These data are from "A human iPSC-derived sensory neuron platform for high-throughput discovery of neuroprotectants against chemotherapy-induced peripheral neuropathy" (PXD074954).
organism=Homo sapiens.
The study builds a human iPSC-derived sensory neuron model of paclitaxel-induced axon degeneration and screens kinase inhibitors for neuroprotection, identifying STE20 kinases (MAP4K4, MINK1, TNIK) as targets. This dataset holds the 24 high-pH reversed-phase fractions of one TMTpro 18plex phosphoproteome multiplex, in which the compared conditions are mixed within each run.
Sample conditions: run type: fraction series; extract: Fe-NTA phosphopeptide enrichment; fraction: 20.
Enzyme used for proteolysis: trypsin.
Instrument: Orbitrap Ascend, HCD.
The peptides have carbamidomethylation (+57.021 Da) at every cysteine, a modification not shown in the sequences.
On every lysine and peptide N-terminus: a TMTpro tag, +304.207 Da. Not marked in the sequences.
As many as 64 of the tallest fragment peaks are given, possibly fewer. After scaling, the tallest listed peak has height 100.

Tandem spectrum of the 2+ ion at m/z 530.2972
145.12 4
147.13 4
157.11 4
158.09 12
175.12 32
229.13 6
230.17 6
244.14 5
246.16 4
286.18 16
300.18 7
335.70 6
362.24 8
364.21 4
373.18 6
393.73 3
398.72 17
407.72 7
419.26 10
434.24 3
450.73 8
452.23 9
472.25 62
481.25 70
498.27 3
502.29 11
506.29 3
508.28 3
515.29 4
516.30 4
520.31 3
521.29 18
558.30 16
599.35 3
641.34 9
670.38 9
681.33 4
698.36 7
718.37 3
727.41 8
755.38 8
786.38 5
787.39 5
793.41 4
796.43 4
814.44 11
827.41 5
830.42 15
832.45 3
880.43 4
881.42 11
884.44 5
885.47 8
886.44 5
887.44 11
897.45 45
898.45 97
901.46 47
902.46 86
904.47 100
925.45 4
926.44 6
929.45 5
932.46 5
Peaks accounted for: y1 175.12, y2 246.16, b3 670.38, b4 727.41, b4++ 364.21, b5 814.44, b5++ 407.72, b6 885.47, y1-H2O 157.11, y1-NH3 158.09, y2-NH3 229.13, y4-NH3 373.18, b5-H2O 796.43, b5-H2O++ 398.72, b6-H2O++ 434.24, p-H2O++ 521.29
ID: HDLGSAR (confidence 80%)